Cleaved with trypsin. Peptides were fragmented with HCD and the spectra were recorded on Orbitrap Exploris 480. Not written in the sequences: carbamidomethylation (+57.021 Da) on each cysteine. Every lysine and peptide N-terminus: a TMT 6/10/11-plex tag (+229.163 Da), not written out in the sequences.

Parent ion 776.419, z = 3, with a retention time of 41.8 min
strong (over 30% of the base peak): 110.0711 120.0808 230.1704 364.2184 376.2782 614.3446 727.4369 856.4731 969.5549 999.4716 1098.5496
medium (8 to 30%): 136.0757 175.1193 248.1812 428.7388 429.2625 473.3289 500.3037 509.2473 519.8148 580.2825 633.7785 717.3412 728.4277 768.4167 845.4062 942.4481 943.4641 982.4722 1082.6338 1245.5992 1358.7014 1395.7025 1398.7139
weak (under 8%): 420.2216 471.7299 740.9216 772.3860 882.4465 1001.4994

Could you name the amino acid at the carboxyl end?
Arginine (R).

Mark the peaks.
| m/z | ion |
|---|---|
| 110.07 | immonium H |
| 120.08 | immonium F |
| 136.08 | immonium Y |
| 175.12 | y1 |
| 230.17 | intact tag |
| 429.26 | b3 |
| 471.73 | y8 2+ |
| 500.30 | b4 |
| 509.25 | y4 |
| 580.28 | y5 |
| 614.34 | b5 |
| 717.34 | y6 |
| 727.44 | b6 |
| 845.41 | y7 |
| 856.47 | b7 |
| 942.45 | y8 |
| 969.55 | b8 |
| 999.47 | y9 |
| 1082.63 | b9 |
| 1098.55 | y10 |
| 1245.60 | y11 |
| 1358.70 | y12 |

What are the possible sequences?
GAAANLELIFVGPQHAGNYR (very high)

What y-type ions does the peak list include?
y1, y4, y5, y6, y7, y8, y9, y10, y11 and y12.

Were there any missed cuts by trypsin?
No, none.

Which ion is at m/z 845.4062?
m/z 845.4062 is identified as y7, representing the last 7 residues (QHAGNYR), charge 1+.